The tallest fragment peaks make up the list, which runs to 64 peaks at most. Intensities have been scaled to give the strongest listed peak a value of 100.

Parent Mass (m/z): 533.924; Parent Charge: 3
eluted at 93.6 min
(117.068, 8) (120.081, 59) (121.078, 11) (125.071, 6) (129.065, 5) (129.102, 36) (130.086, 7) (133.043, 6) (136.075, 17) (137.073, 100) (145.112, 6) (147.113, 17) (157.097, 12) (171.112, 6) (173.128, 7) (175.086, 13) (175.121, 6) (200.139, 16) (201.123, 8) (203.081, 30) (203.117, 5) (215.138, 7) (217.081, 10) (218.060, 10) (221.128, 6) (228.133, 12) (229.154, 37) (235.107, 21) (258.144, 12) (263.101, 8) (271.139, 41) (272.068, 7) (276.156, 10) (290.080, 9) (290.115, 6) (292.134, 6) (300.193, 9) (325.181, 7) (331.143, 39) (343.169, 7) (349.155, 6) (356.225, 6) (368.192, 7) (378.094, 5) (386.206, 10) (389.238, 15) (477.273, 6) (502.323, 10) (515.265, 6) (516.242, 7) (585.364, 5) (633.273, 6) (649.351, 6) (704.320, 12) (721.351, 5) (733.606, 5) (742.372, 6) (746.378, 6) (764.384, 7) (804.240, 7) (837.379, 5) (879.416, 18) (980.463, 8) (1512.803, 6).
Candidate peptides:
1. KAADFSTDDM(+15.99)ILEK (prob. 99%)
Monoisotopic mass: 1598.7498 Da; Species: Physcomitrium patens; Observed mass: 1598.750 Da; Order not shown by the fragments: K1-A2, A3-D4, F5-S6
Peak assignments: 147.113 y1; 276.156 y2; 389.238 y3; 502.323 y4; 649.351 y5; 325.181 y5++; 764.384 y6; 879.416 y7; 980.463 y8; 200.139 b2; 386.206 b4; 721.351 b7; 129.102 y1-H2O; 130.086 y1-NH3; 258.144 y2-H2O; 585.364 y5-CH4SO; 746.378 y6-H2O; 368.192 b4-H2O; 515.265 b5-H2O; 516.242 b5-NH3; 704.320 b7-NH3; 378.094 int DDM(+15.99); 120.081 imm F

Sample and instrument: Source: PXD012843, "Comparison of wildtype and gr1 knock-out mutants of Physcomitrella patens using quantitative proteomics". Species: Physcomitrium patens. Conditions of this sample: material: protonema; treatment: low light; mixed genotypes: wild type background (plastid roGFP2 sensor line) and gr1 knockout. The proteins underwent trypsin digestion. Mass spectrometer: Q Exactive. Fragmentation method: HCD.